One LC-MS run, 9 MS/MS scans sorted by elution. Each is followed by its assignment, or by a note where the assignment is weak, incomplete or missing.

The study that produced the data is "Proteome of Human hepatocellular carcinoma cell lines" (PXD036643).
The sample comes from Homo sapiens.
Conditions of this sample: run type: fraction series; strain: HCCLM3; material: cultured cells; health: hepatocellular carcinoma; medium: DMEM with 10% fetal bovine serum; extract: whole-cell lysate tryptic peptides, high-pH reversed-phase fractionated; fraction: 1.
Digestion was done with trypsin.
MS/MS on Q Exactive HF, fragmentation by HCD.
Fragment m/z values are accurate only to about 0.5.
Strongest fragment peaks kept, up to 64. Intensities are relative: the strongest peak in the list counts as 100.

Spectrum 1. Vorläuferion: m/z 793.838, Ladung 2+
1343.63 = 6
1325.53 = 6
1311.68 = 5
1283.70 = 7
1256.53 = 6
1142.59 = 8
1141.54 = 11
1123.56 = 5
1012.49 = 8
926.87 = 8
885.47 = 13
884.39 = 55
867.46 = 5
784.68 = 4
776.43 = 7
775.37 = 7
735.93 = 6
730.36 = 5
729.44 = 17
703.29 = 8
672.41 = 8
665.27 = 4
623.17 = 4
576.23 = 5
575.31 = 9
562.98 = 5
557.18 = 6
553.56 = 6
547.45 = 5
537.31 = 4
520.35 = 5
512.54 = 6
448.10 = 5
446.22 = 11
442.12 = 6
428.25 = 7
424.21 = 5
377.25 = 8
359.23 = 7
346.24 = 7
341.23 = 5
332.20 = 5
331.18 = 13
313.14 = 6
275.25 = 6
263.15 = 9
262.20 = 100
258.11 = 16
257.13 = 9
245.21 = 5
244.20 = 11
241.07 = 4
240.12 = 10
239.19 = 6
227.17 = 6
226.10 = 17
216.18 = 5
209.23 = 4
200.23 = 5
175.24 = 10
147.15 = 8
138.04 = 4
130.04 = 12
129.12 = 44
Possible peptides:
1. DKSDEKPSYC(+57.02)N(+0.98)SR (almost certain, 98%)
Molecular formula: C63H99N19O27S
Matched intensity: 54%
Backbone bonds with an ion: 9 of 12
Residues the ladder does not order: D1-K2, P7-Y9
Identified fragments:
y2: 262.20
y7: 884.39
b2-H2O: 226.10
y7 13C: 885.47
b3: 331.18
y9: 1141.54
b2: 244.20
b4: 446.22
y1: 175.24
b5: 575.31
y8: 1012.49
y3: 377.25
b6: 703.29
y9 13C: 1142.59
y11 2+: 672.41
y3-H2O: 359.23
b4-H2O: 428.25
b3-H2O: 313.14
b5-H2O: 557.18
y10: 1256.53
y11: 1343.63
y9-H2O: 1123.56
y7-NH3: 867.46
a2: 216.18
y4: 537.31

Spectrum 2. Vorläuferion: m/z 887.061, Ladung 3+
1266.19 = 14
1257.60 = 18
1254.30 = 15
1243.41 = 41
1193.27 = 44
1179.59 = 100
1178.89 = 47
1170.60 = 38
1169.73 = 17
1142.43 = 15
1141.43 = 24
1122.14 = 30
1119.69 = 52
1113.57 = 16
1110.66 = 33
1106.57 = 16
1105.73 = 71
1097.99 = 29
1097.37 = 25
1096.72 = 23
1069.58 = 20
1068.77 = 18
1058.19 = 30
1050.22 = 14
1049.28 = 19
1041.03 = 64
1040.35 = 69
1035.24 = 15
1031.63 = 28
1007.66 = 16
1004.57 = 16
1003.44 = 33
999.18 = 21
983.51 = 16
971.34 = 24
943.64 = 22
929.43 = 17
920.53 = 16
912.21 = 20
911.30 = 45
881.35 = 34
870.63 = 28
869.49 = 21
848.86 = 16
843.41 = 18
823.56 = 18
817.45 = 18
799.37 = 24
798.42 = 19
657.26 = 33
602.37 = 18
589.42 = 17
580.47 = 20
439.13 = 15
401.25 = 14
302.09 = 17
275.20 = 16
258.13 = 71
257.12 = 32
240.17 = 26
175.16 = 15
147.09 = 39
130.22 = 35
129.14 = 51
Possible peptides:
1. DGEDQTQDTELVETRPAGDGTFQK and a sodium ion in place of a proton (+21.982 Da), position not fixed by the fragments (highly likely, 90%)
Identified fragments:
y21 2+: 1179.59
b19 2+: 1040.35
b21 2+: 1119.69
y1-H2O: 129.14
b8: 911.30
b22 2+: 1193.27
y1: 147.09
precursor-H2O 3+: 881.35
b21-H2O 2+: 1110.66
y2-H2O: 257.12
y19 2+: 1058.19
y20 2+: 1122.14
b15 2+: 870.63
b19-H2O 2+: 1031.63
b10: 1141.43
y17 2+: 943.64
y5: 580.47
b8 13C: 912.21
y8: 823.56
b20 2+: 1068.77
b3: 302.09
y11 2+: 589.42
y23 3+: 848.86
y18 2+: 1007.66
y9: 920.53
y2: 275.20
b10 13C: 1142.43
b11: 1254.30

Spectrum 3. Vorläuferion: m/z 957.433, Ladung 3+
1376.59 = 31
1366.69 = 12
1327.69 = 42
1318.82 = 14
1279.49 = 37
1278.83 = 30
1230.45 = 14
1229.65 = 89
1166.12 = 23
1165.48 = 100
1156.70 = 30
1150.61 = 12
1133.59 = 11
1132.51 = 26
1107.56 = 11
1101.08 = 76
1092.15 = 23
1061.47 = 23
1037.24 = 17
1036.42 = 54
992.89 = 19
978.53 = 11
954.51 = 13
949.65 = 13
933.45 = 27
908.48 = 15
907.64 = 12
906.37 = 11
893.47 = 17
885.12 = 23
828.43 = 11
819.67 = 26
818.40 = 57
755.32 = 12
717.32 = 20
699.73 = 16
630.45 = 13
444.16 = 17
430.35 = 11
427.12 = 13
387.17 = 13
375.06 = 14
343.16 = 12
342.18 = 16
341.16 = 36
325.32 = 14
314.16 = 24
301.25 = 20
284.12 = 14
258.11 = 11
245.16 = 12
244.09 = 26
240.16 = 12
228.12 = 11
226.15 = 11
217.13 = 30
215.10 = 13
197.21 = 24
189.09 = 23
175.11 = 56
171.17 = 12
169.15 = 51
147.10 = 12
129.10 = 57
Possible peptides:
1. SEPVKEESSELEQPFAQDTSSVGPDR plus a sodium ion in place of a proton (+21.982 Da), site not determined (highly likely, 90%)
Identified fragments:
y21 2+: 1165.48
y22 2+: 1229.65
y20 2+: 1101.08
y8: 818.40
y1: 175.11
y19 2+: 1036.42
y24 2+: 1327.69
y12: 1279.49
y13: 1376.59
y23 2+: 1278.83
b2: 217.13
y9: 933.45
y11: 1132.51
b3: 314.16
a2: 189.09
y10: 1061.47
y20-H2O 2+: 1092.15
y16 2+: 885.12
y7: 717.32
y18 2+: 992.89
y4: 444.16
y3: 387.17
y6: 630.45
y17 2+: 949.65
b12: 1366.69
y11 13C: 1133.59
y15 2+: 828.43

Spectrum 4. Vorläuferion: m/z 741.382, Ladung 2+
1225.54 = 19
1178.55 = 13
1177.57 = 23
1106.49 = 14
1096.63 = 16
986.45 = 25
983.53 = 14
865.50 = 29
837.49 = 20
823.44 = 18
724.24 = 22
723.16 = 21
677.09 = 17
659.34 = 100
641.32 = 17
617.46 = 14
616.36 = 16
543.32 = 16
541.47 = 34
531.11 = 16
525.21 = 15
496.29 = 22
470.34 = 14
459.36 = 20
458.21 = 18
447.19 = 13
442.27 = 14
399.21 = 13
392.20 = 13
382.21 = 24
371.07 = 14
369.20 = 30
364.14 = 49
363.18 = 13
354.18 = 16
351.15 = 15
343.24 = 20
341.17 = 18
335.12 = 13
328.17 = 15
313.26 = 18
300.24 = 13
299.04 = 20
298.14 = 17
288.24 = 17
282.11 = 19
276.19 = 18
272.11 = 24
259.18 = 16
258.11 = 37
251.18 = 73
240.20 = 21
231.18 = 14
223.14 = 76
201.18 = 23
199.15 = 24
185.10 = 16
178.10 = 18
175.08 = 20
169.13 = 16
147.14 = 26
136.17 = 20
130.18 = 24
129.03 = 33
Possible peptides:
1. HLMNPMVPGLTGSK (almost certain, 99%)
Molecular formula: C64H108N18O18S2
Matched intensity: 35%
Backbone bonds with an ion: 7 of 13
Residues the ladder does not order: H1-L2, P5-M6, P8-L10, T11-S13
Identified fragments:
y7: 659.34
a2: 223.14
b2: 251.18
b3-H2O: 364.14
y1-H2O: 129.03
y1: 147.14
y10: 986.45
b3: 382.21
b6: 724.24
b4: 496.29
b7: 823.44
a3: 354.18
y4: 392.20

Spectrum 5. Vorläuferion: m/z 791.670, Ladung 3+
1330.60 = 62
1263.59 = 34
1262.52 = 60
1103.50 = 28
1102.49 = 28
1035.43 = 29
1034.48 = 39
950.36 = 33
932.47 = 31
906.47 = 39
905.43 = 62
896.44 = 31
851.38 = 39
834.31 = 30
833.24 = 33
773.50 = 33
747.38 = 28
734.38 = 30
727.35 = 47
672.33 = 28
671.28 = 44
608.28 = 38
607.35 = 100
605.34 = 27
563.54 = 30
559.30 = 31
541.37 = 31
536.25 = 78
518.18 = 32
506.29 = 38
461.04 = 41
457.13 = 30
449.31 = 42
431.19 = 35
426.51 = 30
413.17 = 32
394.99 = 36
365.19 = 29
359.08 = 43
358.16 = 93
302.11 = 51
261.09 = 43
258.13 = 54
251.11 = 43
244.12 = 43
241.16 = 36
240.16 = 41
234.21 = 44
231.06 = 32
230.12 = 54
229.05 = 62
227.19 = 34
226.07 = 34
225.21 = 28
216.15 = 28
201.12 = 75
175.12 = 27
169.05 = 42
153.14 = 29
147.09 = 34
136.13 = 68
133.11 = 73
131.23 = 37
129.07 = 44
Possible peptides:
1. QEDGEEYVC(+57.02)PMELGQASGSASK isolated at M+1 (almost certain, 99%)
Molecular formula: C96H150N26O40S2
Matched intensity: 38%
Backbone bonds with an ion: 13 of 21
Residues the ladder does not order: Q1-E2, D3-E5, E6-Y7, P10-M11, L13-Q15, G18-S19
Identified fragments:
y7: 607.35
y6: 536.25
immonium Y: 136.13
y10: 905.43
y13: 1262.52
b2: 258.13
y2: 234.21
y5: 449.31
b2-H2O: 240.16
y10 13C: 906.47
b19 2+ or y11: 1034.48
b7: 851.38
y7 13C: 608.28
y13 13C: 1263.59
y1: 147.09
b8: 950.36
y11 2+: 518.18
b5: 559.30
b12 2+: 734.38
b7 2+: 426.51
y3 2+: 153.14
y2-H2O: 216.15
y5 2+: 225.21

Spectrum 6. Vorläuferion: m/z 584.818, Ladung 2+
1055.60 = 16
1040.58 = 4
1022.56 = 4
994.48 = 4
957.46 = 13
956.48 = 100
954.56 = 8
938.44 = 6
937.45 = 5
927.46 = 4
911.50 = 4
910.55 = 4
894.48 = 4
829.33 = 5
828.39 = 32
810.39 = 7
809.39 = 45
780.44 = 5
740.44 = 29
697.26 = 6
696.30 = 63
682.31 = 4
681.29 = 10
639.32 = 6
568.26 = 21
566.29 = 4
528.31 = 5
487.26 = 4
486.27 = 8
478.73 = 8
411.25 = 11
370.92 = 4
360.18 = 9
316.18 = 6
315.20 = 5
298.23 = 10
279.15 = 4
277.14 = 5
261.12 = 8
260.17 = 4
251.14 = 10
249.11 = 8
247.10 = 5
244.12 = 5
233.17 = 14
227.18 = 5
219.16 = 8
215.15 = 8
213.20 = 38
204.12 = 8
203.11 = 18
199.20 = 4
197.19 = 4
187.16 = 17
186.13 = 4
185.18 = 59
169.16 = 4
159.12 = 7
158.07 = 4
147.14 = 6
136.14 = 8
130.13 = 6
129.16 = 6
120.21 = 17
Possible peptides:
1. LVFLGLDNAGK and a sodium ion in place of a proton (+21.982 Da), position not fixed by the fragments (highly likely, 90%)
Identified fragments:
y9: 956.48
y7: 696.30
a2: 185.18
y8: 809.39
b2: 213.20
y2-NH3: 187.16
immonium F: 120.21
y10: 1055.60
y9 13C: 957.46
b3: 360.18
y9 2+: 478.73
y2: 204.12
y8 13C: 810.39
y1: 147.14
y1-H2O: 129.16
y9-H2O: 938.44
y6: 639.32
y7 13C: 697.26
a9: 937.45
b7: 780.44
y10 2+: 528.31
b8: 894.48
a10: 994.48
b10: 1022.56

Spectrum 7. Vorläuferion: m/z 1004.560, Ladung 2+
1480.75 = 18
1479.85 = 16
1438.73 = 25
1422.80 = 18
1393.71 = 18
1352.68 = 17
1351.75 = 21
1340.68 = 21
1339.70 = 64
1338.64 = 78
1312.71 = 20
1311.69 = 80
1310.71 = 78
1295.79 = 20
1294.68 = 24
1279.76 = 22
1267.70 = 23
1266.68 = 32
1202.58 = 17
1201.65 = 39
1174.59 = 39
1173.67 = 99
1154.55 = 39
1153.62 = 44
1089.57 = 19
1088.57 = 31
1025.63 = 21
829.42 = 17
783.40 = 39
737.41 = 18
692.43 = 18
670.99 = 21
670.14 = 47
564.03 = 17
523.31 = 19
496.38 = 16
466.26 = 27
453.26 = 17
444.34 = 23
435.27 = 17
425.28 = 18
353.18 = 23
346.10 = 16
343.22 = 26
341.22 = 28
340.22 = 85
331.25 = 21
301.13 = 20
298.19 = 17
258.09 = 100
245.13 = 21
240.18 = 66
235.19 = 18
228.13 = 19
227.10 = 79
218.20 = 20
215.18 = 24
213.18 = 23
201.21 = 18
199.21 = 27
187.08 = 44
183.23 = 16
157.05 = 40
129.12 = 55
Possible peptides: no confident match

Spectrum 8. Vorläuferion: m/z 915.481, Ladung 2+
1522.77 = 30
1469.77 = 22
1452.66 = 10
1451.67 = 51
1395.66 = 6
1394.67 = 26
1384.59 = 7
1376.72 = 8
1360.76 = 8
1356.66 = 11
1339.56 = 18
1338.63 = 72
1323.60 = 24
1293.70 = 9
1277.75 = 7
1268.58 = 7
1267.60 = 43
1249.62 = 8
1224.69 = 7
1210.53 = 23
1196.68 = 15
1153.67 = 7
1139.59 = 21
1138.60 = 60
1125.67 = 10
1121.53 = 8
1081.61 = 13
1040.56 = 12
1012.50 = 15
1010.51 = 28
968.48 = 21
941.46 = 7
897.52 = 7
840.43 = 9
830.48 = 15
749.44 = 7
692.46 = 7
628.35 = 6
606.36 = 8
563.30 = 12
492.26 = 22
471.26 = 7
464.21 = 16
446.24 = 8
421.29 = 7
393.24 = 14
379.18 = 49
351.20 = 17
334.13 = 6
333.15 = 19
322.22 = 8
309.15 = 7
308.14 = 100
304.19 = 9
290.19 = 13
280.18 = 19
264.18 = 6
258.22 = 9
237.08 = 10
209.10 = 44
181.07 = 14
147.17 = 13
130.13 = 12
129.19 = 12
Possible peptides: unassigned

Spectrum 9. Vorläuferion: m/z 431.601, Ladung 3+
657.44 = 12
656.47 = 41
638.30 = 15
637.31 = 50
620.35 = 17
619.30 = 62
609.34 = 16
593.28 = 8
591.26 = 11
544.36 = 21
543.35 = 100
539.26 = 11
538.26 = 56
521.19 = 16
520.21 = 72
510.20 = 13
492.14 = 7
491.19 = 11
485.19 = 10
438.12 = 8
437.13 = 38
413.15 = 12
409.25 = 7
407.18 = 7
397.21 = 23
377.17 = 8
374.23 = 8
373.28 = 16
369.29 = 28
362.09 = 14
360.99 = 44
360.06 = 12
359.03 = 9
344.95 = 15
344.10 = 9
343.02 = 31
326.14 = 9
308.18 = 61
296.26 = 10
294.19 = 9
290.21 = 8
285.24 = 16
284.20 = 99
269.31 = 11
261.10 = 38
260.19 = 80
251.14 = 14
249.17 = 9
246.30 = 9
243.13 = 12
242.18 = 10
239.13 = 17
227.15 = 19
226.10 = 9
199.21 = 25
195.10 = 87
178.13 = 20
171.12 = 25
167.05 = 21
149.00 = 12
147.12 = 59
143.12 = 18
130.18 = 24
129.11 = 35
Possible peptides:
1. GHLETVILGLLK (almost certain, 99%)
Molecular formula: C60H105N15O16
Matched intensity: 52%
Backbone bonds with an ion: 9 of 11
Residues the ladder does not order: G1-H2, L8-G9
Identified fragments:
y5: 543.35
b2: 195.10
y2: 260.19
b5-H2O: 520.21
b3: 308.18
y1: 147.12
b5: 538.26
b6: 637.31
y6: 656.47
b4: 437.13
y1-H2O: 129.11
y5 13C: 544.36
a2: 167.05
b5-H2O 13C: 521.19
y3: 373.28
b6 13C: 638.30
y6 13C: 657.44
y2-NH3: 243.13
b5 13C: 539.26
y2-H2O: 242.18
b4 13C: 438.12
b3-H2O: 290.21
a4: 409.25